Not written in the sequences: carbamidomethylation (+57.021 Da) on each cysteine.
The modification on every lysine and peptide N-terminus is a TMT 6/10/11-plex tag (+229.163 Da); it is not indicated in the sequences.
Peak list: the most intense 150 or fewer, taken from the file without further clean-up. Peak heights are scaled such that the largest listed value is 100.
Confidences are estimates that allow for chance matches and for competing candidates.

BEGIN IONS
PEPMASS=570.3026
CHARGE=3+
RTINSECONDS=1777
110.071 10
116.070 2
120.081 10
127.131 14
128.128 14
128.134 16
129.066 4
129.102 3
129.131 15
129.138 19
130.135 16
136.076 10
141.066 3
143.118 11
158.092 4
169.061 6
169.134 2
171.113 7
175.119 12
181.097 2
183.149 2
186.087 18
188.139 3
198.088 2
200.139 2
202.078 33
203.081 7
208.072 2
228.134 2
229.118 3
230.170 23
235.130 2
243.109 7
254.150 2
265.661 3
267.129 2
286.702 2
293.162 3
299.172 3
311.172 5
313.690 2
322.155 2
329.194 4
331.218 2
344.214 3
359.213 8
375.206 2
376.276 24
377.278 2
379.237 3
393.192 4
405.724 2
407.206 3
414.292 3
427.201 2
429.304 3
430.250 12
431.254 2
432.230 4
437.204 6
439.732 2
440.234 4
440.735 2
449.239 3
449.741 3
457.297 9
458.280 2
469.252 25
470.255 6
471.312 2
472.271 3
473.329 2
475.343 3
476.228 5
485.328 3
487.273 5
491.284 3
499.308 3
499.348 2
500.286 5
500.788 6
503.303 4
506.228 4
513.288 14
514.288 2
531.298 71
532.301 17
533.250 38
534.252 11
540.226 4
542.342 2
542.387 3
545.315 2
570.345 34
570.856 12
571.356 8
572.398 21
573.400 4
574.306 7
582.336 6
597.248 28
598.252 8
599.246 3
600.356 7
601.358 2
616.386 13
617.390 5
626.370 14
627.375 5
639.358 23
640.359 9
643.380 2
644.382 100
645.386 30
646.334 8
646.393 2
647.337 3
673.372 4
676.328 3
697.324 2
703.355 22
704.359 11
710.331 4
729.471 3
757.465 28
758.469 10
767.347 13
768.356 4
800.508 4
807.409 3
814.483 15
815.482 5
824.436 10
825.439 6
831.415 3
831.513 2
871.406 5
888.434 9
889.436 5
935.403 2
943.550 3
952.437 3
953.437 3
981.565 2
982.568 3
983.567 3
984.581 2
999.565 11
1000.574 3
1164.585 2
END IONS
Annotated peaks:
| m/z | ion |
|---|---|
| 644.382 | b4 |
| 531.298 | b3 |
| 533.250 | y5-64 |
| 645.386 | b4 isotope |
| 757.465 | b5 |
| 597.248 | y5 |
| 230.170 | cleaved tag |
| 703.355 | y7-64 |
| 129.138 | tag reporter |
| 532.301 | b3 isotope |
| 128.134 | tag reporter |
| 130.135 | tag reporter |
| 814.483 | b6 |
| 129.131 | tag reporter |
| 626.370 | b4-18 |
| 127.131 | tag reporter |
| 128.128 | tag reporter |
| 513.288 | b3-18 |
| 616.386 | a4 |
| 767.347 | y7 |
| 175.119 | y1 |
| 430.250 | b2 |
| 704.359 | y7-64 isotope |
| 999.565 | b8 |
| 534.252 | y5-64 isotope |
| 758.469 | b5 isotope |
| 888.434 | y9-64 |
| 598.252 | y5 isotope |
| 646.334 | y6-64 |
| 359.213 | b1 |
| 243.109 | int GQG |
| 815.482 | b6 isotope |
| 889.436 | y9-64 isotope |
| 627.375 | b4-18 isotope |
| 476.228 | y4-64 |
| 617.390 | a4 isotope |
| 768.356 | y7 isotope |
| 393.192 | y3 |
| 540.226 | y4 |
| 710.331 | y6 |
| 329.194 | y3-64 |
| 158.092 | y1-17 |
| 503.303 | a3 |
| 299.172 | int LGQ |
| 831.415 | y8-64 |
| 729.471 | a5 |
| 1000.574 | b8 isotope |
| 952.437 | y9 |
| 953.437 | y9 isotope |
| 647.337 | y6-64 isotope |
| 646.393 | b4 2nd isotope |
| 228.134 | int GIG |
| 331.218 | a1 |
| 322.155 | y2 |
| 514.288 | b3-18 isotope |
| 981.565 | b8-18 |
| 431.254 | b2 isotope |
| 935.403 | y9-17 |
First choice: EATILGQGIGM(ox)AM(ox)R, probability 99%
Mods: oxidation on M11 and oxidation on M13; Molecular formula: C68[13C]4H126N19[15N]O23S2; Theoretical neutral mass: 1707.8851 Da; Precursor error: +0.5 ppm; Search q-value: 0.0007; Observed mass: 1707.886 Da

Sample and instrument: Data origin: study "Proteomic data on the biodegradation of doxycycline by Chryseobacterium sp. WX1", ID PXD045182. Sample origin: Chryseobacterium sp. P567. Sample conditions: strain: WX1; material: cells; time: 24 h; medium: doxycycline degradation medium. Digestion protease: trypsin. Acquisition: HCD on Orbitrap Exploris 480.